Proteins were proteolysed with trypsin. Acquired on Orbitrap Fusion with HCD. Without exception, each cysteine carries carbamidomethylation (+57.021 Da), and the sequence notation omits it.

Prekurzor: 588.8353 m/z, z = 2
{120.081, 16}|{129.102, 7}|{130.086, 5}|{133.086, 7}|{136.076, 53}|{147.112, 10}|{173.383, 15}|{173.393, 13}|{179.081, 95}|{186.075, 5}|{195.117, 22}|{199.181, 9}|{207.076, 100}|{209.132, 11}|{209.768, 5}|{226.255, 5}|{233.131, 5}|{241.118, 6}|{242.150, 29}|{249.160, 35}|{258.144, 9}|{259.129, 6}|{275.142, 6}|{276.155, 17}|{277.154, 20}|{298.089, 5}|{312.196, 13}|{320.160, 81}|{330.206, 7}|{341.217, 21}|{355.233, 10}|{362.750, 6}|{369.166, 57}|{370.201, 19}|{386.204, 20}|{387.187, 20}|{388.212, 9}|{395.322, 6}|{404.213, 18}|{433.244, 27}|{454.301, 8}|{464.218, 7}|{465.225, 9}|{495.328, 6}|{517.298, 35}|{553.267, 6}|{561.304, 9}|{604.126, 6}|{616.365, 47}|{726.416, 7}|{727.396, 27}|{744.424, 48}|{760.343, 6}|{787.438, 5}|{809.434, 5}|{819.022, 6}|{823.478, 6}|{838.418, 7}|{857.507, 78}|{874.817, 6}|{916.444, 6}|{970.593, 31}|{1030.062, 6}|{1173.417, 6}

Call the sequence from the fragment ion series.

The precursor at m/z 588.8353, charge 2+, has a neutral mass of 1175.656 Da.

Here is the y series, read from the C-terminus and starting from water plus a proton (19.018):
y1 147.112: +128.094 = K
y2 276.155: +129.043 = E
y3 404.213: +128.058 = Q
y4 517.298: +113.085 = L/I
y5 616.365: +99.067 = V
y6 744.424: +128.059 = Q
y7 857.507: +113.083 = L/I
y8 970.593: +113.086 = L/I
MH+ - last y ion: 206.07 = Y with the terminal +43.01

b fragments, read from the N-terminus, starting with one proton (1.007):
b1 207.076: +206.069 = Y with the terminal +43.01
b2 320.160: +113.084 = L/I
b3 433.244: +113.084 = L/I
b4 561.304: +128.060 = Q

Matched to [Carbamyl]-YLLQVLQEK, 1175.655 Da calc. Caveat: nothing in these steps tells L from I.

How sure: 90%
Fragment annotation: 129.10 (y1-H2O), 130.09 (y1-NH3), 136.08 (immonium Y), 147.11 (y1), 179.08 (a1), 207.08 (b1), 242.15 (int(LQ)), 258.14 (y2-H2O), 259.13 (y2-NH3), 276.16 (y2), 320.16 (b2), 341.22 (int(LQV)), 355.23 (int(LLQ)), 386.20 (y3-H2O), 387.19 (y3-NH3), 404.21 (y3), 433.24 (b3), 454.30 (int(LLQV)), 517.30 (y4), 561.30 (b4), 616.37 (y5), 726.42 (y6-H2O), 727.40 (y6-NH3), 744.42 (y6), 857.51 (y7), 970.59 (y8)